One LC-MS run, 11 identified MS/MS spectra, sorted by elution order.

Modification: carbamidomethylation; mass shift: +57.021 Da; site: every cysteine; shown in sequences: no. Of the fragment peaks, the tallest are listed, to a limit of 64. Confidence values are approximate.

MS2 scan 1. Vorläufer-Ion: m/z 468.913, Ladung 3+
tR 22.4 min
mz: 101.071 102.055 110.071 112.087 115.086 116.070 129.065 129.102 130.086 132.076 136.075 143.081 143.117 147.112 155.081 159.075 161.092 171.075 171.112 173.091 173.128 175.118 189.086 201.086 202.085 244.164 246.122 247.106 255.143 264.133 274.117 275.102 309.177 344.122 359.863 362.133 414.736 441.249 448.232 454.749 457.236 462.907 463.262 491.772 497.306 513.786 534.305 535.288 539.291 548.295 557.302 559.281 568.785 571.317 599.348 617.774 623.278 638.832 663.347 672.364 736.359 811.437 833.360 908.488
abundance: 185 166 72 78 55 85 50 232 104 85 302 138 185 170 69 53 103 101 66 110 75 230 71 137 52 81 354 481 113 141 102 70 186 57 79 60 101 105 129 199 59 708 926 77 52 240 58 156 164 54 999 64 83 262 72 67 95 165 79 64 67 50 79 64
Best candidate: QYSTPTRPTTPR
Estimated probability: 99%
Monoisotopic mass: 1403.7157 Da
Organism: Sparus aurata
Labelled peaks:
mz,ion
101.071,a1
112.087,immonium R-NH3
136.075,immonium Y
161.092,internal-ST-CO
171.075,internal-ST-H2O
175.118,y1
189.086,internal-ST
255.143,y2-NH3
264.133,a2
274.117,b2-H2O
275.102,b2-NH3
362.133,b3-NH3
414.736,y7^2
454.749,y8-NH3^2
457.236,y4-NH3
462.907,precursor-H2O^3
463.262,y8^2
513.786,y9^2
548.295,y10-H2O^2
557.302,y10^2
571.317,y5
638.832,y11^2
811.437,y7-NH3
908.488,y8-NH3

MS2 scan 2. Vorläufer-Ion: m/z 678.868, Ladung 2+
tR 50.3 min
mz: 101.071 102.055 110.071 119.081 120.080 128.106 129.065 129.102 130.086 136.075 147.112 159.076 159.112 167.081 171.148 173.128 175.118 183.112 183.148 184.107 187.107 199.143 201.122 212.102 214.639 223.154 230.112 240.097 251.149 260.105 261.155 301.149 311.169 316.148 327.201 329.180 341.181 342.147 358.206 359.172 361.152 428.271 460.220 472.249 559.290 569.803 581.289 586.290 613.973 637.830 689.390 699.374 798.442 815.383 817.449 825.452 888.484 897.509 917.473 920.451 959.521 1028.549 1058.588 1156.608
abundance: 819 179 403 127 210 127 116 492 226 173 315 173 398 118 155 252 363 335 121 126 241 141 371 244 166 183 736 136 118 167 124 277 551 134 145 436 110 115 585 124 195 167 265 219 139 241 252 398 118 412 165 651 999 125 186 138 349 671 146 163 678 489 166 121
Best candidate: VTQMVVLNNPNK
Estimated probability: 99%
Monoisotopic mass: 1355.7231 Da
Organism: Sparus aurata
Labelled peaks:
mz,ion
101.071,immonium Q
129.102,y1-H2O
130.086,y1-NH3
147.112,y1
171.148,internal-VV-CO
173.128,a2
183.112,b2-H2O
184.107,internal-NP-CO
199.143,internal-VV
201.122,b2
212.102,internal-NP
230.112,internal-TQ
260.105,internal-QM
261.155,y2
311.169,b3-H2O
327.201,internal-VLN
329.180,b3
341.181,y3-NH3
358.206,y3
359.172,internal-QMV
361.152,internal-TQM
460.220,b4
472.249,y4
559.290,b5
586.290,y5
699.374,y6
798.442,y7
897.509,y8
1028.549,y9
1156.608,y10

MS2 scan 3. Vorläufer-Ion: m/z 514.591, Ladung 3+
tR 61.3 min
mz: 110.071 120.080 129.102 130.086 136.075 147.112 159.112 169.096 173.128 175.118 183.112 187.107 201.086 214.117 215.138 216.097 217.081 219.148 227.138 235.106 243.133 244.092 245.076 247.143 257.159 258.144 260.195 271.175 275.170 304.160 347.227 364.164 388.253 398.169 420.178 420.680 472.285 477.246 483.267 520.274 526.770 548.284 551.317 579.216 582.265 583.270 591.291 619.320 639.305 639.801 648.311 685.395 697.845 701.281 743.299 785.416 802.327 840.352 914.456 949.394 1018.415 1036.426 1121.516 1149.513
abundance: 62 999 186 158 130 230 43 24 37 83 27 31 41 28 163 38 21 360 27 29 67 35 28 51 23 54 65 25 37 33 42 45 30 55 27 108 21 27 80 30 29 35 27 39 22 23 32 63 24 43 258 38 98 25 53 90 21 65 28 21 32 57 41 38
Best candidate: FVNEADRDTFSLK
Estimated probability: 99%
Monoisotopic mass: 1540.7522 Da
Organism: Sparus aurata
Labelled peaks:
mz,ion
120.080,immonium F
129.102,y1-H2O
130.086,y1-NH3
147.112,y1
201.086,internal-EA
214.117,internal-VN
216.097,internal-NE-CO
217.081,internal-DT
219.148,a2
235.106,internal-FS
244.092,internal-NE
247.143,b2
260.195,y2
347.227,y3
526.770,y9^2
591.291,y10^2
639.305,y11-H2O^2
639.801,y11-NH3^2
648.311,y11^2
697.845,y12^2
Likely interfering peptide: LESFYIQK/2 at m/z 514.28, with b2 243.133, y2 275.170, y3 388.253, y4 551.317, y6 785.416, y7 914.456

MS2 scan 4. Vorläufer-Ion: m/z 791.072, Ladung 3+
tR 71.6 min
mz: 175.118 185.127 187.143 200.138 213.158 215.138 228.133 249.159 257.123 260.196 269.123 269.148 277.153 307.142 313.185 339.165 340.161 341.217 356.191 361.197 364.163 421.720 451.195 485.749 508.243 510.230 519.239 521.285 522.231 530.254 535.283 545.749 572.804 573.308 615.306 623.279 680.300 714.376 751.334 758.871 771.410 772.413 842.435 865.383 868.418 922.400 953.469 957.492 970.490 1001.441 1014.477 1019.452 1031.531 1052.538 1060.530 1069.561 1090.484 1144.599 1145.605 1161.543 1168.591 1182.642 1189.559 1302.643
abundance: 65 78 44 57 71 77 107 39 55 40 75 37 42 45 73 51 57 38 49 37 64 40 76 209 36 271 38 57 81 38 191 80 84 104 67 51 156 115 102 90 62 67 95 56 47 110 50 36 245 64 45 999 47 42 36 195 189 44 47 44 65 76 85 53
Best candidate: LAQSSQVQQVLVAPGNAGTASCGK
Estimated probability: 99%
Monoisotopic mass: 2370.1962 Da
Organism: Sparus aurata
Labelled peaks:
mz,ion
185.127,b2
200.138,internal-QV-CO
213.158,internal-VL
228.133,internal-QV
257.123,internal-QQ
269.123,internal-PGN
313.185,b3
340.161,internal-APGN
341.217,internal-QVL
356.191,internal-QVQ
364.163,y3
451.195,y4
510.230,y11^2
522.231,y5
545.749,y12^2
615.306,b6
623.279,y6
680.300,y7
714.376,b7
751.334,y8
842.435,b8
865.383,y9
922.400,y10
953.469,b9-NH3
970.490,b9
1001.441,y11-H2O
1019.452,y11
1052.538,b10-NH3
1069.561,b10
1090.484,y12
1182.642,b11
1189.559,y13
1302.643,y14

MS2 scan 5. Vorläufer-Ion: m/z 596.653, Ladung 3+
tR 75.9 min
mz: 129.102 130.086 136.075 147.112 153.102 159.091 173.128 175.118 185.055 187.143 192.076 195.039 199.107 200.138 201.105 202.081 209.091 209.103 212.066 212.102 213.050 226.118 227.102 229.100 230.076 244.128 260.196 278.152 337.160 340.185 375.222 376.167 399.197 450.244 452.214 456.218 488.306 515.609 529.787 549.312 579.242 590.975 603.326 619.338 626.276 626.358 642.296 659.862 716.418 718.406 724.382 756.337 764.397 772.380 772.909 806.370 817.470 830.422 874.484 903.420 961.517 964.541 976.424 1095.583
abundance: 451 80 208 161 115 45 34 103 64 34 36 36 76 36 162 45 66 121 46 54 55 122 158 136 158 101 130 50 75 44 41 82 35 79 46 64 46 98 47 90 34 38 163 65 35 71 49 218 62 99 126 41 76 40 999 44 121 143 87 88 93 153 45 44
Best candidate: KDPELFQNVSEGLRR
Estimated probability: 99%
Monoisotopic mass: 1786.9326 Da
Organism: Sparus aurata
Labelled peaks:
mz,ion
175.118,y1
226.118,b2-H2O
227.102,b2-NH3
244.128,b2
340.185,internal-PEL
452.214,b4-H2O
515.609,y13^3
529.787,y9^2
590.975,precursor-NH3^3
603.326,y10^2
659.862,y11^2
724.382,y12^2
764.397,y13-NH3^2
772.909,y13^2
830.422,y14^2
Likely interfering peptide: DNSGTIDLDIK/2 at m/z 595.80, with y1 147.112, b2 230.076, y2 260.196, y3 375.222, y4 488.306, y6 716.418, y8 874.484, y9 961.517

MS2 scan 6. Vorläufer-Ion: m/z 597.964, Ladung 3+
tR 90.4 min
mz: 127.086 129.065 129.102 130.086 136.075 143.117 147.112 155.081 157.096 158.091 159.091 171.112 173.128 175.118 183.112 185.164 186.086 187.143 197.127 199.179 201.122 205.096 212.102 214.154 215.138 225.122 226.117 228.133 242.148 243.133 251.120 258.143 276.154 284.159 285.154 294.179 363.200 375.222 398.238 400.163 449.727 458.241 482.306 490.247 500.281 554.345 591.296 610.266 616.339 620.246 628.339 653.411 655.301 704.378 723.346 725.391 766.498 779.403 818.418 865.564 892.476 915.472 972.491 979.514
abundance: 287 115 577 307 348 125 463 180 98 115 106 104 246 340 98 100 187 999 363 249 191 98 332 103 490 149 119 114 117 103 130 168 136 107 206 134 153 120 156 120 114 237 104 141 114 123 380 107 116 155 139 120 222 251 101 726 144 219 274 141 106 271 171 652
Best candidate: QLNSETFGPNLTDVEK
Estimated probability: 99%
Monoisotopic mass: 1790.8687 Da
Organism: Sparus aurata
Labelled peaks:
mz,ion
129.102,y1-H2O
130.086,y1-NH3
147.112,y1
214.154,a2
225.122,b2-NH3
242.148,b2
258.143,y2-H2O
276.154,y2
375.222,y3
449.727,y8-NH3^2
458.241,y8^2
490.247,y4
591.296,y5
655.301,b6-H2O
704.378,y6
818.418,y7
915.472,y8
972.491,y9

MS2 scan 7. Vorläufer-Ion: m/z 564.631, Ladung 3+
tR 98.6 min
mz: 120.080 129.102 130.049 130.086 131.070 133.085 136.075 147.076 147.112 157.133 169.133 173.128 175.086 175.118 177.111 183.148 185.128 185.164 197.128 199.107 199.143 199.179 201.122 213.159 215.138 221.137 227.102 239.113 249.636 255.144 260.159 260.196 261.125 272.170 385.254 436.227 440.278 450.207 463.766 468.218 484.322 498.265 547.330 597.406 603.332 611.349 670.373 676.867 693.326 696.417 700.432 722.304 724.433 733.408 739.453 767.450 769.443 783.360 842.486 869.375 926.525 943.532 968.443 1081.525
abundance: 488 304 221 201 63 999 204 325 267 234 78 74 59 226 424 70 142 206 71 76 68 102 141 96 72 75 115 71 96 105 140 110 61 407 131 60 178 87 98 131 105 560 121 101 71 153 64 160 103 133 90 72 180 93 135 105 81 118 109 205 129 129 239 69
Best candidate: SPIHGDDFVILPEPR
Estimated probability: 99%
Monoisotopic mass: 1690.8679 Da
Organism: Sparus aurata
Labelled peaks:
mz,ion
120.080,immonium F
175.118,y1
249.636,y4^2
255.144,y2-NH3
272.170,y2
498.265,y4
611.349,y5
722.304,b7
724.433,y6
869.375,b8
968.443,b9
1081.525,b10

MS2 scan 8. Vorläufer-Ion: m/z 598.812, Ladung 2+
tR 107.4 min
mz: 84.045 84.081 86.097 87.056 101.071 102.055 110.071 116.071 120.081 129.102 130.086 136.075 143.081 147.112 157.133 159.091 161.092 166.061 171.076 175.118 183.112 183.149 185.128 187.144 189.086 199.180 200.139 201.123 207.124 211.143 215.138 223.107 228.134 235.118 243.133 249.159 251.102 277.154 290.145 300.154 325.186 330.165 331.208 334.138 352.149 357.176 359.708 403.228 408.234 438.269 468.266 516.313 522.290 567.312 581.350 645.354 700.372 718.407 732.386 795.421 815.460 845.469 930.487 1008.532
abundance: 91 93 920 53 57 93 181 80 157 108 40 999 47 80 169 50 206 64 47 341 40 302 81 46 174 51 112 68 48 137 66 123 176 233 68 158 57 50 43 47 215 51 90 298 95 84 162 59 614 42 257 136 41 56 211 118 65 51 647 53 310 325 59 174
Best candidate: TSYLSELIDR
Estimated probability: 99%
Monoisotopic mass: 1195.6085 Da
Organism: Sparus aurata
Labelled peaks:
mz,ion
84.045,immonium E-H2O
86.097,immonium L/I
102.055,immonium E
136.075,immonium Y
161.092,a2
171.076,b2-H2O
175.118,y1
183.112,internal-LS-H2O
189.086,b2
201.123,internal-LS
215.138,internal-EL-CO
223.107,internal-SY-CO
243.133,internal-EL
249.159,internal-YL-CO
251.102,internal-SY
277.154,internal-YL
290.145,y2
330.165,internal-LSE
334.138,b3-H2O
352.149,b3
403.228,y3
516.313,y4
645.354,y5
732.386,y6
845.469,y7
1008.532,y8

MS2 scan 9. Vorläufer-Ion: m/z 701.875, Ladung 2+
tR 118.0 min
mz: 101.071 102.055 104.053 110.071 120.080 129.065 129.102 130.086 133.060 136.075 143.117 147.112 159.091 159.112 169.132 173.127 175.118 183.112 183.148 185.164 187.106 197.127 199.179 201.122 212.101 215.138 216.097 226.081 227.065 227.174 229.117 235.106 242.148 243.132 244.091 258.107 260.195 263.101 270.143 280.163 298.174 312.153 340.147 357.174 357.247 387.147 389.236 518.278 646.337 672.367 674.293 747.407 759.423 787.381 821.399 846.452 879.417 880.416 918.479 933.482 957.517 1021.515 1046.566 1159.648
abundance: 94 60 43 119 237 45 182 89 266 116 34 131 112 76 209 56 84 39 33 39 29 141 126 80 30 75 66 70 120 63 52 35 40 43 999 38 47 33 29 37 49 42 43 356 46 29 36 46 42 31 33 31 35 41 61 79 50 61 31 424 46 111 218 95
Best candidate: DQLISSLQEELK
Estimated probability: 99%
Monoisotopic mass: 1401.7351 Da
Organism: Sparus aurata
Labelled peaks:
mz,ion
101.071,immonium Q
102.055,immonium E
129.102,y1-H2O
130.086,y1-NH3
147.112,y1
173.127,internal-IS-CO
183.112,internal-IS-H2O
199.179,internal-LI-CO
201.122,internal-IS
215.138,internal-EL-CO
216.097,a2
226.081,b2-H2O
227.065,b2-NH3
227.174,internal-LI
242.148,internal-QL
243.132,internal-EL
244.091,b2
258.107,internal-QE
260.195,y2
340.147,b3-NH3
357.174,b3
387.147,internal-QEE
389.236,y3
518.278,y4
646.337,y5
759.423,y6
846.452,y7
933.482,y8
1046.566,y9
1159.648,y10

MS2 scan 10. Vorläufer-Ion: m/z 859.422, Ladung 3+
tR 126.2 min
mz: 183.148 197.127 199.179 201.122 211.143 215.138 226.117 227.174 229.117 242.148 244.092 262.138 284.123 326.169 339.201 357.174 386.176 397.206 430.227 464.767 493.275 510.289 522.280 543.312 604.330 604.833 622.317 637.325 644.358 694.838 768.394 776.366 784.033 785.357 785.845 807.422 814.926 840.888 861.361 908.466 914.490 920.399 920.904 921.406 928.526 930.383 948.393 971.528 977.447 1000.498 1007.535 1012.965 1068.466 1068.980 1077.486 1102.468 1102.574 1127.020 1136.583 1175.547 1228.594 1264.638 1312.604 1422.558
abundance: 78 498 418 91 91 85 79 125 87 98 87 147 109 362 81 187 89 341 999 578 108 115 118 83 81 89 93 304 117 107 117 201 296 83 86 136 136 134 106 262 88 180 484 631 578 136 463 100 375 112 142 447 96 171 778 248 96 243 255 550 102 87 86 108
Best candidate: GRGDWTMGSPGPLQEVTYTIPADK
Estimated probability: 99%
Monoisotopic mass: 2575.2377 Da
Organism: Sparus aurata
Labelled peaks:
mz,ion
262.138,y2
284.123,internal-PAD
339.201,internal-PLQ
357.174,internal-QEV
386.176,b4
397.206,internal-IPAD
430.227,y4
493.275,internal-PGPLQ
543.312,y5
622.317,internal-PGPLQE
644.358,y6
785.357,b15^2
807.422,y7
814.926,y15^2
861.361,b8
908.466,y8
920.399,a9
930.383,b9-H2O
948.393,b9
1007.535,y9
1102.468,b11
1136.583,y10
1264.638,y11
1312.604,b13

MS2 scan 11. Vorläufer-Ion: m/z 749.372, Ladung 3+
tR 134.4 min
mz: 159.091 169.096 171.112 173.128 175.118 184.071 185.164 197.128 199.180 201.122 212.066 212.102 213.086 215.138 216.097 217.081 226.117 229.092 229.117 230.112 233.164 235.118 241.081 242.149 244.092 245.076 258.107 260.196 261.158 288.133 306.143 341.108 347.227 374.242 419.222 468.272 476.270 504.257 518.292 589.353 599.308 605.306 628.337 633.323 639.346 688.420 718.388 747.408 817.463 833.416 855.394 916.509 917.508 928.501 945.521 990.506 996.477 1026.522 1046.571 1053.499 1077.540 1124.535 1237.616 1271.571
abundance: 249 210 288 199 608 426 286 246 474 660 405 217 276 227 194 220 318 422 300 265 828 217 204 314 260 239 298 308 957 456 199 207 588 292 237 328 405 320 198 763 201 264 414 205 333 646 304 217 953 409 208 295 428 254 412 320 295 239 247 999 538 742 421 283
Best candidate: NNEDLKLDEETQEVLESLK
Estimated probability: 99%
Monoisotopic mass: 2245.0962 Da
Organism: Sparus aurata
Labelled peaks:
mz,ion
212.066,b2-NH3
229.092,b2
260.196,y2
341.108,b3-NH3
347.227,y3
476.270,y4
589.353,y5
688.420,y6
817.463,y7
928.501,y8-NH3
945.521,y8
1046.571,y9

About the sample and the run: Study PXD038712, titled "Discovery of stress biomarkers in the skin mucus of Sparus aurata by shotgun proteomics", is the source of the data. The sample analysed here came from Sparus aurata. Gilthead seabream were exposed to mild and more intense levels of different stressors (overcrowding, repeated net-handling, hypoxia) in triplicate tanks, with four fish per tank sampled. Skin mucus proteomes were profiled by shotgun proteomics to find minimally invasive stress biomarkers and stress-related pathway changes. The sample: material: skin mucus; treatment: hypoxia. Digest: trypsin. The instrument was Q Exactive.